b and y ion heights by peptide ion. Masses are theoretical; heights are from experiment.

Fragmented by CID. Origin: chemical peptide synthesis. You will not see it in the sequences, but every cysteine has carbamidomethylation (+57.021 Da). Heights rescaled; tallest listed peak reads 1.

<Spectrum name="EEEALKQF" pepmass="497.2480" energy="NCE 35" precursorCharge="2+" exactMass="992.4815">
<ms2>
<ion mz="166.0863" intensity="0.190" assignment="y1"/>
<ion mz="259.0925" intensity="0.030" assignment="b2"/>
<ion mz="294.1448" intensity="0.080" assignment="y2"/>
<ion mz="368.2054" intensity="0.020" assignment="y6²⁺"/>
<ion mz="388.1351" intensity="0.010" assignment="b3"/>
<ion mz="414.7085" intensity="0.170" assignment="b7²⁺"/>
<ion mz="422.2398" intensity="1.000" assignment="y3"/>
<ion mz="432.7267" intensity="0.010" assignment="y7²⁺"/>
<ion mz="459.1722" intensity="0.020" assignment="b4"/>
<ion mz="535.3239" intensity="0.140" assignment="y4"/>
<ion mz="572.2562" intensity="0.080" assignment="b5"/>
<ion mz="606.3610" intensity="0.090" assignment="y5"/>
<ion mz="700.3512" intensity="0.060" assignment="b6"/>
<ion mz="735.4036" intensity="0.080" assignment="y6"/>
<ion mz="828.4098" intensity="0.210" assignment="b7"/>
</ms2>
</Spectrum>

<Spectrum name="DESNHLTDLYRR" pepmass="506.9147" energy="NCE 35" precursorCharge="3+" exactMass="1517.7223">
<ms2>
<ion mz="175.1190" intensity="0.020" assignment="y1"/>
<ion mz="245.0768" intensity="0.080" assignment="b2"/>
<ion mz="304.1874" intensity="0.330" assignment="y4²⁺"/>
<ion mz="361.7008" intensity="0.010" assignment="y5²⁺"/>
<ion mz="412.2247" intensity="0.060" assignment="y6²⁺"/>
<ion mz="456.6883" intensity="0.070" assignment="b8²⁺"/>
<ion mz="468.7667" intensity="0.340" assignment="y7²⁺"/>
<ion mz="537.2961" intensity="0.110" assignment="y8²⁺"/>
<ion mz="583.2107" intensity="0.020" assignment="b5"/>
<ion mz="594.3176" intensity="0.150" assignment="y9²⁺"/>
<ion mz="607.3674" intensity="0.020" assignment="y4"/>
<ion mz="637.8336" intensity="1.000" assignment="y10²⁺"/>
<ion mz="672.8126" intensity="0.020" assignment="b11²⁺"/>
<ion mz="696.2947" intensity="0.020" assignment="b6"/>
<ion mz="702.3549" intensity="0.010" assignment="y11²⁺"/>
<ion mz="912.3694" intensity="0.090" assignment="b8"/>
</ms2>
</Spectrum>

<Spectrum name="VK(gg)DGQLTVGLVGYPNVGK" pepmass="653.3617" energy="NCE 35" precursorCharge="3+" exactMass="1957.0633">
<ms2>
<ion mz="204.1343" intensity="0.060" assignment="y2"/>
<ion mz="303.2027" intensity="0.020" assignment="y3"/>
<ion mz="342.2136" intensity="0.020" assignment="b2"/>
<ion mz="417.2456" intensity="0.040" assignment="y4"/>
<ion mz="457.2405" intensity="0.010" assignment="b3"/>
<ion mz="473.7715" intensity="0.040" assignment="y9²⁺"/>
<ion mz="478.2640" intensity="0.040" assignment="b8²⁺"/>
<ion mz="502.2822" intensity="0.040" assignment="y10²⁺"/>
<ion mz="506.7747" intensity="0.040" assignment="b9²⁺"/>
<ion mz="514.2620" intensity="0.260" assignment="b4"/>
<ion mz="551.8164" intensity="0.040" assignment="y11²⁺"/>
<ion mz="563.3168" intensity="0.240" assignment="b10²⁺"/>
<ion mz="602.3402" intensity="0.040" assignment="y12²⁺"/>
<ion mz="612.8510" intensity="0.740" assignment="b11²⁺"/>
<ion mz="641.3617" intensity="0.410" assignment="b12²⁺"/>
<ion mz="642.3206" intensity="0.100" assignment="b5"/>
<ion mz="658.8823" intensity="0.020" assignment="y13²⁺"/>
<ion mz="677.3617" intensity="0.380" assignment="y6"/>
<ion mz="722.8934" intensity="0.230" assignment="b13²⁺"/>
<ion mz="734.3832" intensity="1.000" assignment="y7"/>
<ion mz="751.4223" intensity="0.010" assignment="y15²⁺"/>
<ion mz="755.4046" intensity="0.060" assignment="b6"/>
<ion mz="771.4197" intensity="0.020" assignment="b14²⁺"/>
<ion mz="808.9358" intensity="0.030" assignment="y16²⁺"/>
<ion mz="828.4412" intensity="0.070" assignment="b15²⁺"/>
<ion mz="833.4516" intensity="0.200" assignment="y8"/>
<ion mz="856.4523" intensity="0.080" assignment="b7"/>
<ion mz="877.9754" intensity="0.310" assignment="b16²⁺"/>
<ion mz="906.4861" intensity="0.040" assignment="b17²⁺"/>
<ion mz="930.0047" intensity="0.010" assignment="y17²⁺"/>
<ion mz="946.5356" intensity="0.030" assignment="y9"/>
<ion mz="955.5207" intensity="0.030" assignment="b8"/>
<ion mz="1003.5571" intensity="0.070" assignment="y10"/>
<ion mz="1012.5422" intensity="0.030" assignment="b9"/>
<ion mz="1125.6262" intensity="0.040" assignment="b10"/>
</ms2>
</Spectrum>

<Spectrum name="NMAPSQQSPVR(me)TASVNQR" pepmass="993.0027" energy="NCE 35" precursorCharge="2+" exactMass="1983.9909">
<ms2>
<ion mz="303.1775" intensity="0.050" assignment="y2"/>
<ion mz="317.1278" intensity="0.060" assignment="b3"/>
<ion mz="414.1806" intensity="0.030" assignment="b4"/>
<ion mz="417.2205" intensity="0.150" assignment="y3"/>
<ion mz="516.2889" intensity="0.280" assignment="y4"/>
<ion mz="571.3254" intensity="0.110" assignment="y10²⁺"/>
<ion mz="603.3209" intensity="0.290" assignment="y5"/>
<ion mz="605.8035" intensity="0.100" assignment="b11²⁺"/>
<ion mz="614.8415" intensity="0.180" assignment="y11²⁺"/>
<ion mz="629.2712" intensity="0.030" assignment="b6"/>
<ion mz="656.3273" intensity="0.090" assignment="b12²⁺"/>
<ion mz="674.3580" intensity="0.430" assignment="y6"/>
<ion mz="678.8707" intensity="0.120" assignment="y12²⁺"/>
<ion mz="691.8459" intensity="0.050" assignment="b13²⁺"/>
<ion mz="735.3619" intensity="0.040" assignment="b14²⁺"/>
<ion mz="742.9000" intensity="0.110" assignment="y13²⁺"/>
<ion mz="757.3298" intensity="0.170" assignment="b7"/>
<ion mz="775.4057" intensity="1.000" assignment="y7"/>
<ion mz="786.4161" intensity="0.060" assignment="y14²⁺"/>
<ion mz="834.9424" intensity="0.780" assignment="y15²⁺"/>
<ion mz="841.9176" intensity="0.090" assignment="b16²⁺"/>
<ion mz="844.3618" intensity="0.080" assignment="b8"/>
<ion mz="870.4610" intensity="0.400" assignment="y16²⁺"/>
<ion mz="905.9468" intensity="0.070" assignment="b17²⁺"/>
<ion mz="935.9813" intensity="0.430" assignment="y17²⁺"/>
<ion mz="941.4146" intensity="0.070" assignment="b9"/>
<ion mz="945.5225" intensity="0.090" assignment="y8"/>
<ion mz="1040.4829" intensity="0.040" assignment="b10"/>
<ion mz="1044.5908" intensity="0.030" assignment="y9"/>
<ion mz="1141.6437" intensity="0.110" assignment="y10"/>
<ion mz="1210.5997" intensity="0.280" assignment="b11"/>
<ion mz="1228.6757" intensity="0.100" assignment="y11"/>
<ion mz="1311.6473" intensity="0.200" assignment="b12"/>
<ion mz="1382.6846" intensity="0.180" assignment="b13"/>
<ion mz="1469.7166" intensity="0.080" assignment="b14"/>
<ion mz="1484.7928" intensity="0.020" assignment="y13"/>
<ion mz="1568.7849" intensity="0.280" assignment="b15"/>
<ion mz="1668.8776" intensity="0.030" assignment="y15"/>
<ion mz="1682.8279" intensity="0.150" assignment="b16"/>
<ion mz="1810.8865" intensity="0.600" assignment="b17"/>
</ms2>
</Spectrum>

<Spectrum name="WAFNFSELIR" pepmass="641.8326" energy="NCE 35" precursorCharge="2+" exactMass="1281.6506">
<ms2>
<ion mz="258.1237" intensity="0.210" assignment="b2"/>
<ion mz="288.2030" intensity="0.100" assignment="y2"/>
<ion mz="401.2871" intensity="0.110" assignment="y3"/>
<ion mz="405.1921" intensity="0.150" assignment="b3"/>
<ion mz="439.7402" intensity="0.040" assignment="y7²⁺"/>
<ion mz="513.2744" intensity="0.120" assignment="y8²⁺"/>
<ion mz="519.2350" intensity="0.130" assignment="b4"/>
<ion mz="530.3297" intensity="0.120" assignment="y4"/>
<ion mz="617.3617" intensity="0.510" assignment="y5"/>
<ion mz="666.3035" intensity="0.140" assignment="b5"/>
<ion mz="753.3355" intensity="0.030" assignment="b6"/>
<ion mz="764.4301" intensity="0.290" assignment="y6"/>
<ion mz="878.4730" intensity="0.530" assignment="y7"/>
<ion mz="882.3781" intensity="0.050" assignment="b7"/>
<ion mz="995.4622" intensity="0.050" assignment="b8"/>
<ion mz="1025.5415" intensity="1.000" assignment="y8"/>
<ion mz="1096.5786" intensity="0.140" assignment="y9"/>
<ion mz="1108.5463" intensity="0.130" assignment="b9"/>
</ms2>
</Spectrum>

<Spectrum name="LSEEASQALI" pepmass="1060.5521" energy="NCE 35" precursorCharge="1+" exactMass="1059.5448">
<ms2>
<ion mz="330.1660" intensity="0.020" assignment="b3"/>
<ion mz="444.2816" intensity="0.030" assignment="y4"/>
<ion mz="459.2086" intensity="0.020" assignment="b4"/>
<ion mz="530.2457" intensity="0.080" assignment="b5"/>
<ion mz="531.3137" intensity="0.040" assignment="y5"/>
<ion mz="602.3508" intensity="0.030" assignment="y6"/>
<ion mz="617.2777" intensity="0.030" assignment="b6"/>
<ion mz="731.3934" intensity="0.020" assignment="y7"/>
<ion mz="745.3363" intensity="0.230" assignment="b7"/>
<ion mz="816.3734" intensity="0.780" assignment="b8"/>
<ion mz="860.4360" intensity="0.020" assignment="y8"/>
<ion mz="929.4575" intensity="1.000" assignment="b9"/>
<ion mz="947.4680" intensity="0.060" assignment="y9"/>
</ms2>
</Spectrum>

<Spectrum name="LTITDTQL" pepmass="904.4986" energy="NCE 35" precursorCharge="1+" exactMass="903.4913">
<ms2>
<ion mz="328.2231" intensity="0.040" assignment="b3"/>
<ion mz="361.2082" intensity="0.050" assignment="y3"/>
<ion mz="429.2708" intensity="0.080" assignment="b4"/>
<ion mz="476.2351" intensity="0.040" assignment="y4"/>
<ion mz="544.2977" intensity="0.200" assignment="b5"/>
<ion mz="577.2828" intensity="0.290" assignment="y5"/>
<ion mz="645.3454" intensity="0.500" assignment="b6"/>
<ion mz="690.3668" intensity="0.200" assignment="y6"/>
<ion mz="773.4039" intensity="1.000" assignment="b7"/>
<ion mz="791.4146" intensity="0.050" assignment="y7"/>
</ms2>
</Spectrum>

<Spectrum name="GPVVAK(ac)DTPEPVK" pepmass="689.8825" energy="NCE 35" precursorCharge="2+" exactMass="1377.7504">
<ms2>
<ion mz="254.1499" intensity="0.150" assignment="b3"/>
<ion mz="297.6841" intensity="0.030" assignment="b6²⁺"/>
<ion mz="343.2340" intensity="0.340" assignment="y3"/>
<ion mz="353.2183" intensity="0.150" assignment="b4"/>
<ion mz="424.2554" intensity="0.180" assignment="b5"/>
<ion mz="454.2478" intensity="0.020" assignment="b9²⁺"/>
<ion mz="472.2766" intensity="0.030" assignment="y4"/>
<ion mz="478.2584" intensity="0.020" assignment="y8²⁺"/>
<ion mz="513.7769" intensity="0.030" assignment="y9²⁺"/>
<ion mz="563.3112" intensity="0.200" assignment="y10²⁺"/>
<ion mz="569.3293" intensity="0.590" assignment="y5"/>
<ion mz="594.3610" intensity="0.370" assignment="b6"/>
<ion mz="612.8453" intensity="0.050" assignment="y11²⁺"/>
<ion mz="661.3718" intensity="0.030" assignment="y12²⁺"/>
<ion mz="670.3770" intensity="0.350" assignment="y6"/>
<ion mz="709.3879" intensity="0.190" assignment="b7"/>
<ion mz="785.4039" intensity="0.620" assignment="y7"/>
<ion mz="810.4356" intensity="0.350" assignment="b8"/>
<ion mz="907.4883" intensity="0.020" assignment="b9"/>
<ion mz="955.5095" intensity="0.650" assignment="y8"/>
<ion mz="1026.5466" intensity="1.000" assignment="y9"/>
<ion mz="1036.5310" intensity="0.460" assignment="b10"/>
<ion mz="1125.6150" intensity="0.620" assignment="y10"/>
<ion mz="1224.6835" intensity="0.050" assignment="y11"/>
<ion mz="1232.6521" intensity="0.380" assignment="b12"/>
</ms2>
</Spectrum>

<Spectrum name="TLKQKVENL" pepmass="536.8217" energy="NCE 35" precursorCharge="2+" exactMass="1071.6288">
<ms2>
<ion mz="215.1390" intensity="0.110" assignment="b2"/>
<ion mz="246.1448" intensity="0.090" assignment="y2"/>
<ion mz="343.2340" intensity="0.050" assignment="b3"/>
<ion mz="349.7316" intensity="0.010" assignment="b6²⁺"/>
<ion mz="375.1874" intensity="0.040" assignment="y3"/>
<ion mz="414.2529" intensity="0.060" assignment="b7²⁺"/>
<ion mz="429.7558" intensity="1.000" assignment="y7²⁺"/>
<ion mz="471.2926" intensity="0.430" assignment="b4"/>
<ion mz="474.2558" intensity="0.050" assignment="y4"/>
<ion mz="486.2979" intensity="0.120" assignment="y8²⁺"/>
<ion mz="599.3875" intensity="0.080" assignment="b5"/>
<ion mz="602.3508" intensity="0.140" assignment="y5"/>
<ion mz="698.4559" intensity="0.110" assignment="b6"/>
<ion mz="730.4094" intensity="0.350" assignment="y6"/>
<ion mz="827.4985" intensity="0.190" assignment="b7"/>
<ion mz="858.5043" intensity="0.380" assignment="y7"/>
</ms2>
</Spectrum>

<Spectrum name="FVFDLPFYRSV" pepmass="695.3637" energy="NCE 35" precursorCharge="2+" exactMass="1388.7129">
<ms2>
<ion mz="247.1441" intensity="0.060" assignment="b2"/>
<ion mz="361.2194" intensity="0.070" assignment="y3"/>
<ion mz="394.2125" intensity="0.030" assignment="b3"/>
<ion mz="441.2476" intensity="0.020" assignment="y7²⁺"/>
<ion mz="509.2395" intensity="0.110" assignment="b4"/>
<ion mz="524.2827" intensity="0.070" assignment="y4"/>
<ion mz="572.2953" intensity="0.120" assignment="y9²⁺"/>
<ion mz="593.3082" intensity="0.120" assignment="b9²⁺"/>
<ion mz="621.8295" intensity="0.030" assignment="y10²⁺"/>
<ion mz="622.3235" intensity="0.510" assignment="b5"/>
<ion mz="636.8242" intensity="0.250" assignment="b10²⁺"/>
<ion mz="671.3511" intensity="0.040" assignment="y5"/>
<ion mz="768.4039" intensity="1.000" assignment="y6"/>
<ion mz="866.4447" intensity="0.030" assignment="b7"/>
<ion mz="881.4880" intensity="0.100" assignment="y7"/>
<ion mz="996.5149" intensity="0.090" assignment="y8"/>
<ion mz="1029.5081" intensity="0.050" assignment="b8"/>
<ion mz="1143.5834" intensity="0.210" assignment="y9"/>
<ion mz="1185.6091" intensity="0.050" assignment="b9"/>
</ms2>
</Spectrum>

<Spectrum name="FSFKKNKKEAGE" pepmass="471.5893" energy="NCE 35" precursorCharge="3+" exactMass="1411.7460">
<ms2>
<ion mz="148.0604" intensity="0.040" assignment="y1"/>
<ion mz="205.0819" intensity="0.020" assignment="y2"/>
<ion mz="235.1077" intensity="0.060" assignment="b2"/>
<ion mz="276.1190" intensity="0.020" assignment="y3"/>
<ion mz="376.7081" intensity="0.010" assignment="b6²⁺"/>
<ion mz="382.1761" intensity="0.010" assignment="b3"/>
<ion mz="388.2009" intensity="0.050" assignment="y7²⁺"/>
<ion mz="405.1616" intensity="0.020" assignment="y4"/>
<ion mz="440.7556" intensity="0.070" assignment="b7²⁺"/>
<ion mz="452.2484" intensity="0.080" assignment="y8²⁺"/>
<ion mz="504.8031" intensity="0.020" assignment="b8²⁺"/>
<ion mz="510.2711" intensity="0.020" assignment="b4"/>
<ion mz="516.2958" intensity="0.090" assignment="y9²⁺"/>
<ion mz="533.2566" intensity="0.040" assignment="y5"/>
<ion mz="569.3244" intensity="0.040" assignment="b9²⁺"/>
<ion mz="589.8300" intensity="0.360" assignment="y10²⁺"/>
<ion mz="604.8430" intensity="0.100" assignment="b10²⁺"/>
<ion mz="633.3537" intensity="1.000" assignment="b11²⁺"/>
<ion mz="638.3661" intensity="0.180" assignment="b5"/>
<ion mz="661.3515" intensity="0.020" assignment="y6"/>
<ion mz="775.3945" intensity="0.020" assignment="y7"/>
<ion mz="903.4894" intensity="0.020" assignment="y8"/>
</ms2>
</Spectrum>

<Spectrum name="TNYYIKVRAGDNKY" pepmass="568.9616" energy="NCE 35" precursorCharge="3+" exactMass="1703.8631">
<ms2>
<ion mz="182.0812" intensity="0.060" assignment="y1"/>
<ion mz="216.0979" intensity="0.150" assignment="b2"/>
<ion mz="310.1761" intensity="0.020" assignment="y2"/>
<ion mz="334.1559" intensity="0.020" assignment="y6²⁺"/>
<ion mz="379.1612" intensity="0.100" assignment="b3"/>
<ion mz="412.2065" intensity="0.040" assignment="y7²⁺"/>
<ion mz="424.2191" intensity="0.260" assignment="y3"/>
<ion mz="441.7396" intensity="0.020" assignment="b7²⁺"/>
<ion mz="461.7407" intensity="0.090" assignment="y8²⁺"/>
<ion mz="519.7902" intensity="0.070" assignment="b8²⁺"/>
<ion mz="525.7881" intensity="0.180" assignment="y9²⁺"/>
<ion mz="539.2460" intensity="0.030" assignment="y4"/>
<ion mz="542.2245" intensity="0.060" assignment="b4"/>
<ion mz="555.3087" intensity="0.070" assignment="b9²⁺"/>
<ion mz="582.3302" intensity="0.140" assignment="y10²⁺"/>
<ion mz="583.8195" intensity="0.010" assignment="b10²⁺"/>
<ion mz="596.2675" intensity="0.020" assignment="y5"/>
<ion mz="641.3329" intensity="0.480" assignment="b11²⁺"/>
<ion mz="655.3086" intensity="0.270" assignment="b5"/>
<ion mz="663.8619" intensity="0.370" assignment="y11²⁺"/>
<ion mz="667.3046" intensity="0.040" assignment="y6"/>
<ion mz="698.3544" intensity="0.160" assignment="b12²⁺"/>
<ion mz="745.3936" intensity="0.780" assignment="y12²⁺"/>
<ion mz="762.4019" intensity="1.000" assignment="b13²⁺"/>
<ion mz="802.4150" intensity="0.110" assignment="y13²⁺"/>
<ion mz="823.4057" intensity="0.030" assignment="y7"/>
<ion mz="882.4720" intensity="0.030" assignment="b7"/>
<ion mz="922.4741" intensity="0.030" assignment="y8"/>
<ion mz="1050.5691" intensity="0.020" assignment="y9"/>
</ms2>
</Spectrum>

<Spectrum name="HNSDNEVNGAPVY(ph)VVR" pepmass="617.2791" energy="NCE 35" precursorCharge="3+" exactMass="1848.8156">
<ms2>
<ion mz="227.5877" intensity="0.020" assignment="b4²⁺"/>
<ion mz="339.1411" intensity="0.010" assignment="b3"/>
<ion mz="358.1806" intensity="0.010" assignment="y5²⁺"/>
<ion mz="373.2558" intensity="0.040" assignment="y3"/>
<ion mz="398.6646" intensity="0.050" assignment="b7²⁺"/>
<ion mz="406.7069" intensity="1.000" assignment="y6²⁺"/>
<ion mz="442.2255" intensity="0.050" assignment="y7²⁺"/>
<ion mz="454.1681" intensity="0.010" assignment="b4"/>
<ion mz="455.6861" intensity="0.020" assignment="b8²⁺"/>
<ion mz="470.7362" intensity="0.070" assignment="y8²⁺"/>
<ion mz="484.1968" intensity="0.180" assignment="b9²⁺"/>
<ion mz="519.7154" intensity="0.420" assignment="b10²⁺"/>
<ion mz="527.7577" intensity="0.100" assignment="y9²⁺"/>
<ion mz="568.2110" intensity="0.070" assignment="b5"/>
<ion mz="577.2919" intensity="0.050" assignment="y10²⁺"/>
<ion mz="641.8132" intensity="0.020" assignment="y11²⁺"/>
<ion mz="697.2536" intensity="0.060" assignment="b6"/>
<ion mz="698.8347" intensity="0.010" assignment="y12²⁺"/>
<ion mz="715.3539" intensity="0.020" assignment="y5"/>
<ion mz="739.2908" intensity="0.020" assignment="b13²⁺"/>
<ion mz="788.8250" intensity="0.030" assignment="b14²⁺"/>
<ion mz="796.3220" intensity="0.080" assignment="b7"/>
<ion mz="799.8641" intensity="0.040" assignment="y14²⁺"/>
<ion mz="812.4066" intensity="0.610" assignment="y6"/>
<ion mz="838.3593" intensity="0.030" assignment="b15²⁺"/>
<ion mz="883.4437" intensity="0.020" assignment="y7"/>
<ion mz="910.3649" intensity="0.030" assignment="b8"/>
<ion mz="940.4652" intensity="0.020" assignment="y8"/>
<ion mz="967.3864" intensity="0.030" assignment="b9"/>
<ion mz="1038.4236" intensity="0.230" assignment="b10"/>
<ion mz="1054.5082" intensity="0.040" assignment="y9"/>
</ms2>
</Spectrum>